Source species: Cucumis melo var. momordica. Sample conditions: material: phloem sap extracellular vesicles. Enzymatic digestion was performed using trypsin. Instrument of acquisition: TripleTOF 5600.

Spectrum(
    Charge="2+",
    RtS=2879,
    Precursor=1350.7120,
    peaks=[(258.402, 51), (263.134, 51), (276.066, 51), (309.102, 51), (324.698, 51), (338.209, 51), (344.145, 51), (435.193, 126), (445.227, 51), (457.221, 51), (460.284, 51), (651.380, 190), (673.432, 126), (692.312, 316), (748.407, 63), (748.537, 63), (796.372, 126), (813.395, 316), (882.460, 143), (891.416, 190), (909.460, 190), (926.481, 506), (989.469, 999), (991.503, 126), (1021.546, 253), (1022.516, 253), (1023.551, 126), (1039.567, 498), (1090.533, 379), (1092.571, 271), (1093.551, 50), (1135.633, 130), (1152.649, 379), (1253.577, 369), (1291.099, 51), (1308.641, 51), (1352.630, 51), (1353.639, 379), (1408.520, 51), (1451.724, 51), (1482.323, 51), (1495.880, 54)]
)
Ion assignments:
ion	m/z
y6	692.312
y9	989.469
y10	1090.533
y11	1253.577
y12	1352.630
y13	1451.724
b8	926.481
b9	1039.567
b10	1152.649
b6-NH3	651.380
b8-NH3	909.460
b9-H2O	1021.546
b10-NH3	1135.633
Proposed peptide: LLIDNVEELLPVVYTPTVGEAC[+57.0215]QK
Match confidence: 0.90
Lower-ranked matches: nothing close
Modifications: carbamidomethylation on C22
Formula: C121H198N28O39S
Theoretical neutral mass: 2699.4092 Da
Precursor error: +0.1 ppm
Bond coverage: 9 of 23
Measured neutral mass: 2699.409 Da
Order not fixed by the main ion series: L1-E8, P16-V18, G19-K24